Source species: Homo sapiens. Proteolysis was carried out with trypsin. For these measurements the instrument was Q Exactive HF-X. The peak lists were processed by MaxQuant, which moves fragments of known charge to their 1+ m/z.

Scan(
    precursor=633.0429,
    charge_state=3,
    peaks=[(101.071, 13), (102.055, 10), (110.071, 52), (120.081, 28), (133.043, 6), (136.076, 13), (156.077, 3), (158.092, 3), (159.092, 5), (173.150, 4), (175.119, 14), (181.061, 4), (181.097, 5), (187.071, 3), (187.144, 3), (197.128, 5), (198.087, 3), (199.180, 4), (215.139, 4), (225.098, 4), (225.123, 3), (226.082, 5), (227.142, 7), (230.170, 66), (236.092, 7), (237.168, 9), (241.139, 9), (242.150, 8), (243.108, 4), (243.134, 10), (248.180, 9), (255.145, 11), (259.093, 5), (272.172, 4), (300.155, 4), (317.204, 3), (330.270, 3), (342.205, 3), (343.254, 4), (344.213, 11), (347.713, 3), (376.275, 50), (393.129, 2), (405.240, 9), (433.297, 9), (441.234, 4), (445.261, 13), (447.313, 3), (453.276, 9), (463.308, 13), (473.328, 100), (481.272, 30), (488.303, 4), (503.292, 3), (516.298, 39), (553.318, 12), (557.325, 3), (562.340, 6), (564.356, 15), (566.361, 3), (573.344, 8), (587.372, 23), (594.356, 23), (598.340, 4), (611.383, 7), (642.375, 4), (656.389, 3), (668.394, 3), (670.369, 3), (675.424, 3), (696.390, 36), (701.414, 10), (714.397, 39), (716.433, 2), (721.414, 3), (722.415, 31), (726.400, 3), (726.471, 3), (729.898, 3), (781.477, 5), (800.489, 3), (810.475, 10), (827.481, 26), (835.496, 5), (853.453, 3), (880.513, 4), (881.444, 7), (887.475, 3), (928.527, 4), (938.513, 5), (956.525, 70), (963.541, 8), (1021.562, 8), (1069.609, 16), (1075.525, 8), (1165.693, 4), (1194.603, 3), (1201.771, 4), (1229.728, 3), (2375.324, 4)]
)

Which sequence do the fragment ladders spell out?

The precursor m/z of 633.0429 at charge 3+ translates to a neutral mass of 1896.107 Da.

The y series is read from the C-terminus and starts from water plus a proton (19.018):
y1 376.275: +357.257 = K(+229.16)
y2 473.328: +97.053 = P
y3 587.372: +114.044 = N
Subtract the last y ion from the whole peptide (MH+): 1309.74 = a stretch of undetermined residues

Series: b; read from: N-terminus; start: a proton (1.007):
b1 317.204: +316.197 = S with the terminal +229.16
b2 445.261: +128.057 = Q
b3 516.298: +71.037 = A
b5 714.397: +198.099 = a gap that may be P + T (this step gives no order)
b6 827.481: +113.084 = L/I
b7 956.525: +129.044 = E
b8 1069.609: +113.084 = L/I

Joining the ladders at b 1069.609 and y 587.372: 241.14 = a gap that may be L/I + Q (this step gives no order)

So far the sequence reads [TMT6plex]-SQA(198.099 Da)LEL(241.14 Da)NPK[TMT6plex], with masses in place of the unread parts. Each L may be isoleucine.

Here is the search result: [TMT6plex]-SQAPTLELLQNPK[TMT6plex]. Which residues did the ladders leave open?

PT accounts for the 198.099 gap (calc. 198.100).
LQ accounts for the 241.14 gap (calc. 241.143).
Whole peptide: calculated 1896.109 Da, measured 1896.107.

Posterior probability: 0.99
Fragment assignments:
y_1 +K[TMT6plex] 376.275
y_2 +P 473.328
y_2^2 237.168
y_3 +N 587.372
b_1 +[TMT6plex]-S 317.204
b_2 +Q 445.261
b_3 +A 516.298
b_5 +PT 714.397
b_6 +L 827.481
b_7 +E 956.525
b_8 +L 1069.609
b_5-H2O 696.390
b_7-H2O 938.513
a_3 488.303
a_7 928.527
int PTLE 441.234
imm Q 101.071
imm E 102.055
intact tag 230.170